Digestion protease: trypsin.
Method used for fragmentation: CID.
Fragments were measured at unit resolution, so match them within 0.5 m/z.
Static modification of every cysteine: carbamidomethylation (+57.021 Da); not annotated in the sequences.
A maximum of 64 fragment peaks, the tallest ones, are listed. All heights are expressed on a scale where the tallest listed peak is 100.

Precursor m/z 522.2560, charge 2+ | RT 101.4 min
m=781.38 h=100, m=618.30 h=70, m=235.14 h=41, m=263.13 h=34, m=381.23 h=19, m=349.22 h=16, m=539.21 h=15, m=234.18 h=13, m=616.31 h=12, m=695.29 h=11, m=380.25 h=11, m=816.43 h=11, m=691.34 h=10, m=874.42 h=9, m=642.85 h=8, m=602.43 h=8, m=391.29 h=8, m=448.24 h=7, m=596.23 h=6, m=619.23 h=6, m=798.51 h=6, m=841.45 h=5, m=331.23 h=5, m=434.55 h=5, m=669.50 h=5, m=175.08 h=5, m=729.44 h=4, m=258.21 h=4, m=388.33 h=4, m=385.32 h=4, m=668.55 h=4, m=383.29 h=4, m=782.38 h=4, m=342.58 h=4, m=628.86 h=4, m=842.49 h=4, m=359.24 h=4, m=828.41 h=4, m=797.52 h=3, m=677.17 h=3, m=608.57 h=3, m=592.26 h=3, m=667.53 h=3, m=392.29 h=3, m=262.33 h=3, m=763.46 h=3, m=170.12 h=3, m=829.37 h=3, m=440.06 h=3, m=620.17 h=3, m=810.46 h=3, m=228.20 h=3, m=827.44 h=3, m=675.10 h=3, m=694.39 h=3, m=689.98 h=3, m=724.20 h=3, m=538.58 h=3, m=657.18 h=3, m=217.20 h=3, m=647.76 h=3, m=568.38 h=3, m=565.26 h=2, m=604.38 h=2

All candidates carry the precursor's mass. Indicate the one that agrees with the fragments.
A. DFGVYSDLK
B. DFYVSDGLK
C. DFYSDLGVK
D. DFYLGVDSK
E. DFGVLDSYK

Answer: D

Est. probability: 99%
Assigned peaks: 234.18 y2, 235.14 a2, 263.13 b2, 349.22 y3, 448.24 y4, 539.21 b4, 596.23 b5, 618.30 y6, 619.23 y6 iso1, 695.29 b6, 763.46 y7-H2O, 781.38 y7, 810.46 b7